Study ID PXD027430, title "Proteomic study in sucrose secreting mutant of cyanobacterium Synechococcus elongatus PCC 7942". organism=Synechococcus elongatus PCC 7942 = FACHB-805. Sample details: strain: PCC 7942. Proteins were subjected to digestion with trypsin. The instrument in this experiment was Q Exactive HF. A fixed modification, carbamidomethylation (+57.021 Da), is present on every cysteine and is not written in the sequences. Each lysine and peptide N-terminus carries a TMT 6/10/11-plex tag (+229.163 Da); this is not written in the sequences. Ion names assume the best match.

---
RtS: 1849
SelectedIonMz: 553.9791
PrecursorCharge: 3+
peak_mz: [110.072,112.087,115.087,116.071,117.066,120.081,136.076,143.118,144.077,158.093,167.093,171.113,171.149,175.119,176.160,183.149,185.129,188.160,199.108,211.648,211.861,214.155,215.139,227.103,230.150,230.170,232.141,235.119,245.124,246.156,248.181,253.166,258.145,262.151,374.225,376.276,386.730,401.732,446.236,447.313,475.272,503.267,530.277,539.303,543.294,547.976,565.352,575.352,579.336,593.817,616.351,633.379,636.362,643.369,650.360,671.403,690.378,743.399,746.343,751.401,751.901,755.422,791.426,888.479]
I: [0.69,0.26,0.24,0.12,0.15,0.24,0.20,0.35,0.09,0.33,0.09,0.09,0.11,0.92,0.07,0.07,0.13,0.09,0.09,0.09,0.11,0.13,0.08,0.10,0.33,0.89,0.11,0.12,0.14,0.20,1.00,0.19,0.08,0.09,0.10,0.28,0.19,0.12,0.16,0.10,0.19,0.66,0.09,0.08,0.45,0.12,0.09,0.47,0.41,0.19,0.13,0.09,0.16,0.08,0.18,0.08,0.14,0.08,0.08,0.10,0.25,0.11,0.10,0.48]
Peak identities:
y1	175.12
y2	262.15
y5	575.35
y6	690.38
y7	791.43
y8	888.48
y10^2+	579.34
b2	374.23
b3	503.27
b4	616.35
b5^2+	386.73
b8^2+	543.29
b9^2+	593.82
b10^2+	650.36
y1-NH3	158.09
y2-NH3	245.12
b5-NH3	755.42
a3	475.27
precursor-H2O^3+	547.98
imm(R-NH3)	112.09
whole tag	230.17
Best candidate: SGELRPTDTLVSR (confidence 0.99)
Elemental formula: C67[13C]4H123N20[15N]O24; Explained intensity: 48%; Source protein: Uncharacterized protein (Synpcc7942_1711, Q31MH8); Protein's organism: Synechococcus elongatus; Observed mass: 1658.915 Da